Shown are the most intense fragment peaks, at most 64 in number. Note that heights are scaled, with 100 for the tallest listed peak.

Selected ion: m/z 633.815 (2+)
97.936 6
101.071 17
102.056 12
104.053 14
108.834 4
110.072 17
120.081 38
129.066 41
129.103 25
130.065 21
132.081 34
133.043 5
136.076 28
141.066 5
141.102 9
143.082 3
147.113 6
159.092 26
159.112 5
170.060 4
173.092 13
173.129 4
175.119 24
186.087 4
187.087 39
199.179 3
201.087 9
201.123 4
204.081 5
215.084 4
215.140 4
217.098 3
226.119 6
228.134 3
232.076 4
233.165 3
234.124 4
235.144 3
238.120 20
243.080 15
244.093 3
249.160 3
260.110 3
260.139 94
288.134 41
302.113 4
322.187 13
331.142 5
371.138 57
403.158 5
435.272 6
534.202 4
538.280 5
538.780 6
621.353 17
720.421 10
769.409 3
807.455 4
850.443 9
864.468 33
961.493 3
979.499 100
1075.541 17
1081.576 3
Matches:
- TWDGSVWIFR [0.99]
Chemical formula: C61H83N15O15
Calculated monoisotopic mass: 1265.6193 Da
Matched intensity: 44%
Bond coverage: 8 of 9
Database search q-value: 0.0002
Measured neutral mass: 1265.615 Da
Order not fixed by the main ion series: T1-W2
Identified fragments:
120.08 immonium F
159.09 immonium W
175.12 y1
260.14 a2
288.13 b2
302.11 internal WD
322.19 y2
403.16 b3
435.27 y3
621.35 y4
720.42 y5
807.46 y6
864.47 y7
961.49 y8-H2O
979.50 y8

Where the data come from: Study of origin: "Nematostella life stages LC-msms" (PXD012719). Biological source: Nematostella vectensis. The sample was digested using trypsin. MS instrument: Q Exactive | fragmentation: HCD.